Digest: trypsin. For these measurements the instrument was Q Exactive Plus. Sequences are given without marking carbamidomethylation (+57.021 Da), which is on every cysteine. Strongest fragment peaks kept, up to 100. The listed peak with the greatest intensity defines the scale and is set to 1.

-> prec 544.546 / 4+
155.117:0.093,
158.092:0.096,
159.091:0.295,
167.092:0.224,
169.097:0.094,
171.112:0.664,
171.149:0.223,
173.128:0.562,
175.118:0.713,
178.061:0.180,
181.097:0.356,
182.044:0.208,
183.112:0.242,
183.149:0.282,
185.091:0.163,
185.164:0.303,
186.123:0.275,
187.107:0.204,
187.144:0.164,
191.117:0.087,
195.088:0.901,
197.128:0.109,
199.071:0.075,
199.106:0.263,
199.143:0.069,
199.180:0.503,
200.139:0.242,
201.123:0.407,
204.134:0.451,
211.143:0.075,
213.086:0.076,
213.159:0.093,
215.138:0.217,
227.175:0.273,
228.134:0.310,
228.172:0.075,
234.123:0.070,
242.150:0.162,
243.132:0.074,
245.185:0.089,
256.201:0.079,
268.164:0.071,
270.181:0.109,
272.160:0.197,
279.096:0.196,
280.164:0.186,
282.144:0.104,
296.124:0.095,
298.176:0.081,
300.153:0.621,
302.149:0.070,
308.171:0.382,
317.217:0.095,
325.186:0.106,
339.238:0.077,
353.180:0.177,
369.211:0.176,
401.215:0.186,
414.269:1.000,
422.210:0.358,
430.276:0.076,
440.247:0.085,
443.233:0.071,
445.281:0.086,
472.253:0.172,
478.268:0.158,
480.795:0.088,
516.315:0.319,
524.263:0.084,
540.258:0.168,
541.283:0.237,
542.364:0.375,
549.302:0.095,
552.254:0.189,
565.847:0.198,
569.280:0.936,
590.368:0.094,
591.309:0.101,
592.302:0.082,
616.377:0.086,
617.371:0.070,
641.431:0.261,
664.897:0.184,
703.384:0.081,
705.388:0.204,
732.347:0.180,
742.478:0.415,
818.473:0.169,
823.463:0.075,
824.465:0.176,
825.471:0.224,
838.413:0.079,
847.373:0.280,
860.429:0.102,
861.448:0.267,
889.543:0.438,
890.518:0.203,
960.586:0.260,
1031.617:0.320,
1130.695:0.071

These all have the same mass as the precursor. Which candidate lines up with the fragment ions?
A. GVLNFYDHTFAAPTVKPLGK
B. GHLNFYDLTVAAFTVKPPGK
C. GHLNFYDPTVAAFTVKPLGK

C
Ion types: b and y; matched: 7 for A, 8 for B and 22 for C.

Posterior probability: 0.99
Explained peaks: 167.09 = a2, 186.12 = y2-H2O, 187.11 = y2-NH3, 195.09 = b2, 204.13 = y2, 242.15 = int VAA, 268.16 = int PLG, 272.16 = int TVA, 280.16 = int PTV-H2O, 298.18 = int PTV, 308.17 = b3, 317.22 = y3, 339.24 = int KPL, 369.21 = int PTVA, 414.27 = y4, 422.21 = b4, 440.25 = int PTVAA, 445.28 = y8++, 480.80 = y9++, 516.32 = y10++, 541.28 = a5, 542.36 = y5, 552.25 = b5-NH3, 565.85 = y11++, 569.28 = b5, 616.38 = y12++, 641.43 = y6, 664.90 = y13++, 732.35 = b6, 742.48 = y7, 847.37 = b7, 889.54 = y8, 960.59 = y9, 1031.62 = y10, 1130.70 = y11